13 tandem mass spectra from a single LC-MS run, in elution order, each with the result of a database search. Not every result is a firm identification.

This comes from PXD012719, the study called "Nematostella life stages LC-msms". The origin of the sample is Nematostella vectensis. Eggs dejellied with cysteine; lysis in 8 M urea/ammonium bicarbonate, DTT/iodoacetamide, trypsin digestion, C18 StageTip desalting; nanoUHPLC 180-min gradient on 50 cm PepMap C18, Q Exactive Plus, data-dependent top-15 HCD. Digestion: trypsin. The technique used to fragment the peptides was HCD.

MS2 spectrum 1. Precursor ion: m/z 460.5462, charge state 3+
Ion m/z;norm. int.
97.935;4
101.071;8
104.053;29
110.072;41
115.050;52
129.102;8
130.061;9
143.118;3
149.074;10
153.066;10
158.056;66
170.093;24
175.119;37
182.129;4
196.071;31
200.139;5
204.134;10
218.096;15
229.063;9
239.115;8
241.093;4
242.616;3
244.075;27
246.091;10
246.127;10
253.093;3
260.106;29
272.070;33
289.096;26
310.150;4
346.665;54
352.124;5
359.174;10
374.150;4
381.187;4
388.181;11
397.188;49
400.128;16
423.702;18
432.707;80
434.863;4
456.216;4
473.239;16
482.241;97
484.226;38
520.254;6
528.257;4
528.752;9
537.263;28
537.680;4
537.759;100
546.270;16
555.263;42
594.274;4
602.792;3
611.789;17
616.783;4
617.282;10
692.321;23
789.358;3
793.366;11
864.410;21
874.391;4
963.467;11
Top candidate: (carb)-NMQVATHAHGDR
P(correct): 75%
Other possibilities: anything else 25%
Fragment ions: Q immonium = 101.071 | M immonium = 104.053 | H immonium = 110.072 | a(1) = 130.061 | b(1) = 158.056 | y(1) = 175.119 | int. TH = 239.115 | y(4)(2+) = 242.616 | int. MQ = 260.106 | b(2)-17 = 272.070 | b(2) = 289.096 | int. ATH = 310.150 | y(6)(2+) = 346.665 | int. MQV = 359.174 | int. ATHA = 381.187 | y(7)-18(2+) = 388.181 | y(7)(2+) = 397.188 | b(3)-17 = 400.128 | y(8)-18(2+) = 423.702 | y(8)(2+) = 432.707 | y(9)-18(2+) = 473.239 | y(9)(2+) = 482.241 | y(4) = 484.226 | y(10)-17(2+) = 537.759 | y(10)(2+) = 546.270 | y(5) = 555.263 | y(11)(2+) = 611.789 | y(6) = 692.321 | y(7) = 793.366 | y(8) = 864.410 | y(9) = 963.467

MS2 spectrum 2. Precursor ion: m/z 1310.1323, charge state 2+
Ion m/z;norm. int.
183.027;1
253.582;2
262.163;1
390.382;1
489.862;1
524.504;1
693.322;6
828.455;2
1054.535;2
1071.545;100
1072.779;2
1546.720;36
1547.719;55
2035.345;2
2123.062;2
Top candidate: unassigned

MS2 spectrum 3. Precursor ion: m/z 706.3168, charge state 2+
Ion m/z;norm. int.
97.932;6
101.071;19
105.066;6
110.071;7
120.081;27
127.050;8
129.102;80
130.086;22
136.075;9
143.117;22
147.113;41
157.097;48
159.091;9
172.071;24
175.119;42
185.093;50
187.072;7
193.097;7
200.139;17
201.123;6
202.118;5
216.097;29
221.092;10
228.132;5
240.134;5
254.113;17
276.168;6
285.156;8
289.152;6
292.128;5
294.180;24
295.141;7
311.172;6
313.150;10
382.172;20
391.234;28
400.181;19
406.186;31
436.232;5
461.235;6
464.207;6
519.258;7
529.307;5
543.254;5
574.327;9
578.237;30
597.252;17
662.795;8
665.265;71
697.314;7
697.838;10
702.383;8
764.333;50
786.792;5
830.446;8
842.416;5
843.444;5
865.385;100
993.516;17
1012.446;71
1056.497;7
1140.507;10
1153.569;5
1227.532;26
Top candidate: SPSQFTVSGDC(cam)AR
P(correct): 99%
Modified residues: carbamidomethylation on C11 | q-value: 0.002 | Protein's organism: Nematostella vectensis
Fragment ions: Q immonium = 101.071 | F immonium = 120.081 | a(2) = 157.097 | y(1) = 175.119 | b(2) = 185.093 | int. TV = 201.123 | int. SQ = 216.097 | b(3)-18 = 254.113 | int. PSQ-18 = 295.141 | int. PSQ = 313.150 | b(4)-18 = 382.172 | b(4) = 400.181 | y(3) = 406.186 | y(5) = 578.237 | y(12)(2+) = 662.795 | y(6) = 665.265 | precursor-18(2+) = 697.314 | y(7) = 764.333 | y(8) = 865.385 | y(9) = 1012.446 | y(10) = 1140.507 | y(11) = 1227.532

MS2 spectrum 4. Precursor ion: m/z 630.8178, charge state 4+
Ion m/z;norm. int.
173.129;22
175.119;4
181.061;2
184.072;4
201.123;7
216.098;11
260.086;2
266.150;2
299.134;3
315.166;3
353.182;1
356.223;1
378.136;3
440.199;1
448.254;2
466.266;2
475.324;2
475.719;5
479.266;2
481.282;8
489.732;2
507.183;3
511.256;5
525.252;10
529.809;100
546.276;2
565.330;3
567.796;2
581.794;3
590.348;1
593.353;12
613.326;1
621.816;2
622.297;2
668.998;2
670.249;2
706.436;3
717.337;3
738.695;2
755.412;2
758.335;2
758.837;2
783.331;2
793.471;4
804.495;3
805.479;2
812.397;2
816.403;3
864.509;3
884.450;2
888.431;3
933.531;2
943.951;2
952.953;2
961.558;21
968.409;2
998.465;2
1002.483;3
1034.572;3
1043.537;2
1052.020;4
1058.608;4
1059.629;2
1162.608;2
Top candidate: SLSQVVESHTC(cam)QQTETLDKVTK with an M+2 precursor
P(correct): 90%
Modified residues: carbamidomethylation on C11 | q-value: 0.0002 | Protein's organism: Nematostella vectensis
Fragment ions: a(2) = 173.129 | b(2) = 201.123 | y(4) = 475.324 | y(5) = 590.348 | y(15)(2+) = 888.431 | y(8) = 933.531 | y(16)-18(2+) = 943.951 | y(16)(2+) = 952.953 | y(17)(2+) = 1002.483 | y(9) = 1034.572 | y(18)(2+) = 1052.020

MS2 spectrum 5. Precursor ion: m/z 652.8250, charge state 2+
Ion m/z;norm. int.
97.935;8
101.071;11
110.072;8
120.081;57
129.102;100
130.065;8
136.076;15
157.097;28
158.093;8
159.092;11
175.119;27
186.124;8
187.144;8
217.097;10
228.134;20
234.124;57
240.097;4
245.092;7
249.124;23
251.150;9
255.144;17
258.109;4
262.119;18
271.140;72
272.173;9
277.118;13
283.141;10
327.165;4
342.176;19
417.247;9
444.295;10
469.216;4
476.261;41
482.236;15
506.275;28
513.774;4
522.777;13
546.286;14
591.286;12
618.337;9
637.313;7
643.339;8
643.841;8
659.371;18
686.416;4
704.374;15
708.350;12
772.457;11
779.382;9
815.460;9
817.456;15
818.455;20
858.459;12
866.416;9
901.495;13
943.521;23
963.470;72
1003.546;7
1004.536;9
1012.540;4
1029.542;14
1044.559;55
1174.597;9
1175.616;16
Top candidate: (carb)-LNAPSAAMPYAR
P(correct): 85%
Other possibilities: anything else 15%
Modified residues: carbamylation on the N-terminus | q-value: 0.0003 | Protein's organism: Nematostella vectensis
Fragment ions: a(1) = 129.102 | Y immonium = 136.076 | b(1) = 157.097 | y(1)-17 = 158.093 | y(1) = 175.119 | b(2) = 271.140 | int. NAP = 283.141 | int. APSA = 327.165 | b(3) = 342.176 | y(9)(2+) = 482.236 | y(4) = 506.275 | y(5) = 637.313 | y(6) = 708.350 | y(7) = 779.382 | y(8) = 866.416 | y(9) = 963.470

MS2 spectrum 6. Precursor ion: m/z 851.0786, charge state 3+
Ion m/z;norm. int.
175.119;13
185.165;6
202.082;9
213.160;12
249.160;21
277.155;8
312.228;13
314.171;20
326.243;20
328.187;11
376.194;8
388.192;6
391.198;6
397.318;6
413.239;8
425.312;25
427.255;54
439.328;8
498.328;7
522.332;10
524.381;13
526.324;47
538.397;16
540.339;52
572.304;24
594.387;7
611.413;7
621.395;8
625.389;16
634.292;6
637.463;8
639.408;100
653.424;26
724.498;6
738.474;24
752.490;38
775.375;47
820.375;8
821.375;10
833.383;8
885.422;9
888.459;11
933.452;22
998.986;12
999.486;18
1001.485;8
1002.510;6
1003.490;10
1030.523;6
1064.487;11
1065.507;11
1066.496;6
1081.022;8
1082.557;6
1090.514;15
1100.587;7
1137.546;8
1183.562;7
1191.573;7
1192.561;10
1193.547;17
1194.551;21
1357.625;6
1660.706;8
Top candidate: YLNYGGLGMVIGHEITHGFDGSGR with an M+1 precursor
P(correct): 75%
Other possibilities: anything else 25%
Fragment ions: y(1) = 175.119 | a(2) = 249.160 | b(2) = 277.155 | y(4) = 376.194 | b(3) = 391.198 | b(8)-17 = 821.375 | y(17)(2+) = 885.422 | y(18)-17(2+) = 933.452 | y(20)(2+) = 998.986 | y(20)(2+) 13C = 999.486 | y(22)(2+) = 1137.546

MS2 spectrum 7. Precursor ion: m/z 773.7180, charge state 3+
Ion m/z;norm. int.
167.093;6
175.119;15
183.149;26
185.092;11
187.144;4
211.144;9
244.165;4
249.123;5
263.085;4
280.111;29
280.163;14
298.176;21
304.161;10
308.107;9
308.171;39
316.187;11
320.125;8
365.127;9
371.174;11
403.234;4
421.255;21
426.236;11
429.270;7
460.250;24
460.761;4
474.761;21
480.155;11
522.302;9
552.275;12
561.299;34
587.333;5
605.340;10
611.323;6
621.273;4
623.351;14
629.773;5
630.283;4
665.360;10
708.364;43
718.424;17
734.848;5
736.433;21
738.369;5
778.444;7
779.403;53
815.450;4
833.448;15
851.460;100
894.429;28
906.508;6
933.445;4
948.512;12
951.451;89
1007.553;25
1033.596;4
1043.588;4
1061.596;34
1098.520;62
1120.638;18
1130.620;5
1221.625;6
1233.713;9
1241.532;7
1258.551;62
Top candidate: LH(cam)LTTIDPIC(cam)FGDAFTGVER
P(correct): 50%
Other possibilities: (cam)-LHLTTIDPIC(cam)FGDAFTGVER 20%; anything else 30%
Same sequence; the site is what is uncertain.
Fragment ions, taking the likeliest candidate: y(1) = 175.119 | int. PI-28 = 183.149 | int. PI = 211.144 | int. FT = 249.123 | int. C(cam)F-28 = 280.111 | int. LTT-18 = 298.176 | y(2) = 304.161 | int. C(cam)F = 308.107 | b(2) = 308.171 | int. LTT = 316.187 | int. FGD = 320.125 | int. C(cam)FG = 365.127 | int. PIC(cam) = 371.174 | y(3) = 403.234 | b(3) = 421.255 | b(7)(2+) = 426.236 | int. LTTI = 429.270 | y(4) = 460.250 | b(8)(2+) = 474.761 | int. C(cam)FGD = 480.155 | b(4) = 522.302 | y(5) = 561.299 | b(5)-18 = 605.340 | b(10)(2+) = 611.323 | b(5) = 623.351 | y(11)(2+) = 629.773 | y(6) = 708.364 | b(6)-18 = 718.424 | y(13)(2+) = 734.848 | b(6) = 736.433 | y(7) = 779.403 | b(7)-18 = 833.448 | b(7) = 851.460 | y(8) = 894.429 | y(9)-18 = 933.445 | b(8) = 948.512 | y(9) = 951.451 | a(9) = 1033.596 | b(9)-18 = 1043.588 | b(9) = 1061.596 | y(10) = 1098.520 | b(10) = 1221.625 | y(11)-17 = 1241.532 | y(11) = 1258.551

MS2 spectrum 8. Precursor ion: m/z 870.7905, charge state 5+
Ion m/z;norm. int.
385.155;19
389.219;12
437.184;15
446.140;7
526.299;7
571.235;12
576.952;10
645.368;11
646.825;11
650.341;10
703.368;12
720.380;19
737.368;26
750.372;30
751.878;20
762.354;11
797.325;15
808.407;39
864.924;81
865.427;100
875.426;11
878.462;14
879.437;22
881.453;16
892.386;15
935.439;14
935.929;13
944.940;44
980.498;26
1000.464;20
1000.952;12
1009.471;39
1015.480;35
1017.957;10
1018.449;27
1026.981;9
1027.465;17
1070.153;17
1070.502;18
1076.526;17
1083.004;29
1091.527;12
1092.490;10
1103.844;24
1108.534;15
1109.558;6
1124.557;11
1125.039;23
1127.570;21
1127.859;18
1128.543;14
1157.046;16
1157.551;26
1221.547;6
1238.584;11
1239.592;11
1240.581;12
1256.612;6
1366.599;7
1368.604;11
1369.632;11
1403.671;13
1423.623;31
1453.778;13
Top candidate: QIC(cam)WVDFC(cam)IFHFIDGNMFEC(cam)PEVFEKENTEHLEK with an M+2 precursor
P(correct): 50%
Other possibilities: Q(deam)IC(cam)WVDFC(cam)IFHFIDGNMFEC(cam)PEVFEKENTEHLEK with an M+1 precursor 25%; QIC(cam)WVDFC(cam)IFHFIDGN(deam)MFEC(cam)PEVFEKENTEHLEK with an M+1 precursor 10%
Either deamidation, or the instrument picked a heavier isotope.
Fragment ions, taking the likeliest candidate: b(3)-17 = 385.155 | y(4) = 526.299 | b(4)-17 = 571.235 | y(14)(3+) = 576.952 | y(12)(2+) = 751.878 | y(14)(2+) = 864.924 | y(14)(2+) 13C = 865.427 | y(15)-18(2+) = 935.929 | y(15)(2+) = 944.940 | y(16)-18(2+) = 1000.464 | y(16)-17(2+) = 1000.952 | y(16)(2+) = 1009.471 | b(16)-18(2+) = 1017.957 | b(16)-17(2+) = 1018.449 | y(17)(2+) = 1083.004 | b(17)(2+) = 1092.490 | y(9)-18 = 1109.558 | y(9) = 1127.570 | b(19)-18(2+) = 1221.547 | y(10)-18 = 1238.584 | y(10)-17 = 1239.592 | y(10) = 1256.612 | b(10) = 1369.632 | y(11) = 1403.671 | b(22)(2+) = 1423.623

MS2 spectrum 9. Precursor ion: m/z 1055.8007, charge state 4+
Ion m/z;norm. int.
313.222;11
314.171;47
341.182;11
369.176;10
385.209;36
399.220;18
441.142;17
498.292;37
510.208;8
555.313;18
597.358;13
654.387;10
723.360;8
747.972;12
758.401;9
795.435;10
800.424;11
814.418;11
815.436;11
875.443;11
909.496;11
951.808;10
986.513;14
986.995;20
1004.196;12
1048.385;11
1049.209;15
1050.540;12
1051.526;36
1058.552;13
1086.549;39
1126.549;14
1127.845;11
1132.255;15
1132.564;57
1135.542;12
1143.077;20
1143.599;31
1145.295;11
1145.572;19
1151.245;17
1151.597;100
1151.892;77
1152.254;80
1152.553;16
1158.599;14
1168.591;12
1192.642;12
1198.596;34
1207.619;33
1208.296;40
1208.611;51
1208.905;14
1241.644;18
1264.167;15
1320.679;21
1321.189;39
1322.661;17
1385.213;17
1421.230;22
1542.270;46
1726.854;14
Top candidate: VDVIAVGIGPDVNEAELLEIAEGGLDHVIRVDDYEALATK with an M+2 precursor
P(correct): 70%
Other possibilities: VDVIAVGIGPDVN(deam)EAELLEIAEGGLDHVIRVDDYEALATK with an M+1 precursor 15%
Either deamidation, or the instrument picked a heavier isotope.
Protein's organism: Nematostella vectensis
Fragment ions, taking the likeliest candidate: b(3) = 314.171 | int. GPDV = 369.176 | int. EALA = 385.209 | b(5) = 498.292 | b(6) = 597.358 | b(7) = 654.387 | y(7) = 795.435 | y(14)(2+) = 815.436 | y(18)(2+) = 986.513 | y(20)(2+) = 1086.549 | y(31)(3+) = 1132.255 | y(21)(2+) = 1143.077 | y(32)(3+) = 1151.245 | y(22)-18(2+) = 1198.596 | y(22)(2+) = 1207.619 | y(23)(2+) = 1264.167 | y(24)(2+) = 1320.679 | y(24)(2+) 13C = 1321.189 | y(25)(2+) = 1385.213 | y(28)(2+) = 1542.270 | y(15)-18 = 1726.854

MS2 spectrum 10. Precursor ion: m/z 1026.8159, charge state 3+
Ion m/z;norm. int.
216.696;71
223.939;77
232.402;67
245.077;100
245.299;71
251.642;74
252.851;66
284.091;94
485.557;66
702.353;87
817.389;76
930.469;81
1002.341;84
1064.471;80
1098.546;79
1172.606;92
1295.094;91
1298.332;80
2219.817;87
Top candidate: EDLMDMFSVHTVEEIQELLDAHEAFK with an M+2 precursor
P(correct): 40%
Other possibilities: EDLMDMFSVHTVEEIQ(deam)ELLDAHEAFK with an M+1 precursor 20%; anything else 40%
Either deamidation, or the instrument picked a heavier isotope.
Fragment ions, taking the likeliest candidate: b(2) = 245.077 | y(6) = 702.353 | y(7) = 817.389 | y(8) = 930.469 | y(10) = 1172.606

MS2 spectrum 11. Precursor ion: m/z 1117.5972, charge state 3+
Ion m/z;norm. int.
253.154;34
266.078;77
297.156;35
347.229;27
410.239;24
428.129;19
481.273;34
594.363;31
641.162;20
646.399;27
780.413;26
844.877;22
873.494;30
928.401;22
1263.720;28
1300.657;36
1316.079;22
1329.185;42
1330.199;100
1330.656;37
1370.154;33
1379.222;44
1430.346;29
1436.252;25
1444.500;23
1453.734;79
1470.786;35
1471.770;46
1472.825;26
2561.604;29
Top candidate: GAPAIAIVGALSLAAEIYSKPFASSEELAEFVK with an M+1 precursor
P(correct): 90%
Modified residues: none | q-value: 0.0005 | Protein's organism: Nematostella vectensis
Fragment ions: b(4) = 297.156 | b(5) = 410.239 | b(6) = 481.273 | b(7) = 594.363 | y(24)(2+) = 1300.657 | y(25)(2+) = 1329.185 | b(28)(2+) = 1379.222 | y(13) = 1453.734 | y(28)(2+) = 1470.786

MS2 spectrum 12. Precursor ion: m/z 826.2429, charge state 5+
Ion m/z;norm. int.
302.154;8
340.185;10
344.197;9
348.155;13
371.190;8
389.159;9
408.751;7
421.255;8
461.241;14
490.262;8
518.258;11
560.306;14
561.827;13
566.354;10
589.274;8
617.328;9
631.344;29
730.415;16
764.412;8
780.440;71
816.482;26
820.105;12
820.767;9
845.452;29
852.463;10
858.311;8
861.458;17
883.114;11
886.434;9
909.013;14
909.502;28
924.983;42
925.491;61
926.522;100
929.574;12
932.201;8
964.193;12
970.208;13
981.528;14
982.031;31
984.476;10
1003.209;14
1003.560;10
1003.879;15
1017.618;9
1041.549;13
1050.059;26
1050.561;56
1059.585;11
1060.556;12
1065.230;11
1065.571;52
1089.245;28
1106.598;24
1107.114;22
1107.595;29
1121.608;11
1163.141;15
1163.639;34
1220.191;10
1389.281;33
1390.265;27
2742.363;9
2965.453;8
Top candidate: GIAEFIVMAADTEPLEILLHLPLLC(cam)EDKNVPYVFVR with an M+2 precursor
P(correct): 90%
Modified residues: carbamidomethylation on C25 | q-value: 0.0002 | Protein's organism: Nematostella vectensis
Fragment ions: int. VMA = 302.154 | int. EPL = 340.185 | int. IVM = 344.197 | int. AEF = 348.155 | b(4) = 371.190 | y(3) = 421.255 | int. IAEF = 461.241 | a(5) = 490.262 | b(5) = 518.258 | int. PLEIL = 566.354 | b(6) = 631.344 | b(7) = 730.415 | y(6) = 780.440 | b(8) = 861.458 | y(15)(2+) = 924.983 | y(15)(2+) 13C = 925.491 | y(23)(3+) = 926.522 | y(16)(2+) = 981.528 | y(16)(2+) 13C = 982.031 | y(25)(3+) = 1003.209 | y(26)(3+) = 1041.549 | y(17)(2+) = 1050.059 | y(17)(2+) 13C = 1050.561 | y(27)(3+) = 1065.230 | y(27)(3+) 13C = 1065.571 | y(18)(2+) = 1106.598 | y(19)(2+) = 1163.141 | y(19)(2+) 13C = 1163.639 | y(23)(2+) = 1389.281

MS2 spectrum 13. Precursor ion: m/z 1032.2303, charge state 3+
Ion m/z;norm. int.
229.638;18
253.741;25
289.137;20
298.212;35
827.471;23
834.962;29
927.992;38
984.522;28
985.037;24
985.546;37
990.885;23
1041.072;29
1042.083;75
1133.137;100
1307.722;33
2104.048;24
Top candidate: ELHPNQRHVTRIHLHTLAFQAMLTTK with an M+2 precursor
P(correct): 50%
Other possibilities: anything else 50%
Fragment ions: b(16)(2+) = 985.546 | y(18)(2+) = 1041.072 | b(17)(2+) = 1042.083